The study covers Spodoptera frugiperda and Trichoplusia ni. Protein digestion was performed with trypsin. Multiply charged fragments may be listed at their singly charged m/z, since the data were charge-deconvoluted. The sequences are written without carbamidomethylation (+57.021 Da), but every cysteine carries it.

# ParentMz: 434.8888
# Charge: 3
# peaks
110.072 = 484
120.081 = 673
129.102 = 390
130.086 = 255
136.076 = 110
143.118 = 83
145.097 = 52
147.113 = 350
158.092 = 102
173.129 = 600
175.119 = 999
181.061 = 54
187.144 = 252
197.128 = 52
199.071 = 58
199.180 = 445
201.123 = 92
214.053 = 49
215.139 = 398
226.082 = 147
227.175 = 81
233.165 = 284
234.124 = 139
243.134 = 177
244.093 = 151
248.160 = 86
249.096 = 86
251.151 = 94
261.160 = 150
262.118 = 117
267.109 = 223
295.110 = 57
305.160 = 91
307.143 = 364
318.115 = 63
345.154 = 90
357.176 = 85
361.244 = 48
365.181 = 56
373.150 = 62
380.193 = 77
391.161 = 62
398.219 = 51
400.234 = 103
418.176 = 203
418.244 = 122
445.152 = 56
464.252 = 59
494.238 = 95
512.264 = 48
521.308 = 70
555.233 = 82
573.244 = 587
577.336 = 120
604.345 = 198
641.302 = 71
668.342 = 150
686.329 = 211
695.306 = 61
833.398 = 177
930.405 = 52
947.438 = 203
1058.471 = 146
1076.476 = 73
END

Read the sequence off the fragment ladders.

Precursor: m/z 434.8888; charge: 3+; neutral mass: 1301.645 Da.

The y series goes from the C-terminus, and its starting value is water plus a proton (19.018):
y1 147.113: +128.095 = K
y2 307.143: +160.030 = C(+57.02)
y4 573.244: +266.101 = a gap that fits E + H (order open)
y5 686.329: +113.085 = L/I
y6 833.398: +147.069 = F
y7 947.438: +114.040 = N
y8 1076.476: +129.038 = E
Step from the last y ion to MH+: 226.18 = perhaps L/I + L/I

These steps get as far as {226.18}ENFL{266.101}CK, leaving the gaps open. Mass does not tell L from I, so L stands for either.

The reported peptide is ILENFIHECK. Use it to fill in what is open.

Gap 226.18 -> IL (226.168)
Gap 266.101 -> HE (266.102)
The peptide's calculated mass is 1301.644 Da.

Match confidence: confident
Ion assignments: {"120.08": "imm(F)", "573.24": "y4", "110.07": "imm(H)", "199.18": "a2", "129.10": "y1-H2O", "307.14": "y2", "147.11": "y1", "130.09": "y1-NH3", "686.33": "y5", "418.18": "y3-H2O", "947.44": "y7", "833.40": "y6", "1058.47": "y8-H2O", "357.18": "int LEN", "555.23": "y4-H2O", "227.18": "b2", "380.19": "int IHE", "1076.48": "y8", "391.16": "int ENF", "373.15": "int ENF-H2O", "930.41": "y7-NH3", "398.22": "int FIH", "512.26": "int NFIH"}